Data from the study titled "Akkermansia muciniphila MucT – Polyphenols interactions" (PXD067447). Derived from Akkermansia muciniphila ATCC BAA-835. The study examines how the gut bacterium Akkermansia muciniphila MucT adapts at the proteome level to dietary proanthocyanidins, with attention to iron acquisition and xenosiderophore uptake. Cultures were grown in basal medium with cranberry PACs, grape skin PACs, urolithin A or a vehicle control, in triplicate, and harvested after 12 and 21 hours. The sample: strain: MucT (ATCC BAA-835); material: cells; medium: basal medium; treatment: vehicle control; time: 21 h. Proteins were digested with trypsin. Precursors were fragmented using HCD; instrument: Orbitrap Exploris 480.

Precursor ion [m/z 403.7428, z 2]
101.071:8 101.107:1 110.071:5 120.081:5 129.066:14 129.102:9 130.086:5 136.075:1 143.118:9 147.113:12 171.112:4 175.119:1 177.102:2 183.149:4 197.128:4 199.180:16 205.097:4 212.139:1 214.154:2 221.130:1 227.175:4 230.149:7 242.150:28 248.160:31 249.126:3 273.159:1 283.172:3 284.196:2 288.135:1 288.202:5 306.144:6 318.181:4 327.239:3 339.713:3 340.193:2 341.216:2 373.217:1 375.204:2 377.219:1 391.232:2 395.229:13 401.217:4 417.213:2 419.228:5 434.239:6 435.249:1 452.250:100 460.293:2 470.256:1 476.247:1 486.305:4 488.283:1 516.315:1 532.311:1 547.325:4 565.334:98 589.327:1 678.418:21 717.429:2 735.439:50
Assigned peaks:
ion	m/z
y1 +K	147.113
y2 +T	248.160
y3 +F	395.229
y4 +G	452.250
y5 +I	565.334
y5^2+	283.172
y6 +L	678.418
y6^2+	339.713
y7 +G	735.439
b2 +AG	129.066
b3 +L	242.150
y1-H2O	129.102
y1-NH3	130.086
y2-H2O	230.149
y3-H2O	377.219
y4-H2O	434.239
y5-H2O	547.325
y7-H2O	717.429
a2	101.071
a3	214.154
internal GL-CO	143.118
internal GL	171.112
internal GF-CO	177.102
internal LI-CO	199.180
internal GF	205.097
internal LI	227.175
internal GLI	284.196
internal GFT-H2O	288.135
internal GFT	306.144
internal IGF	318.181
internal GLIG	341.216
internal IGFT	419.228
imm(K)	101.107
imm(F)	120.081
Likeliest peptide: AGLIGFTK
Assignment confidence: near certain
Bond coverage: 7 of 7; From protein: 3-oxoacyl-[acyl-carrier-protein] reductase (Amuc_0994, B2UQT7); Location: 161-168; Measured neutral mass: 805.471 Da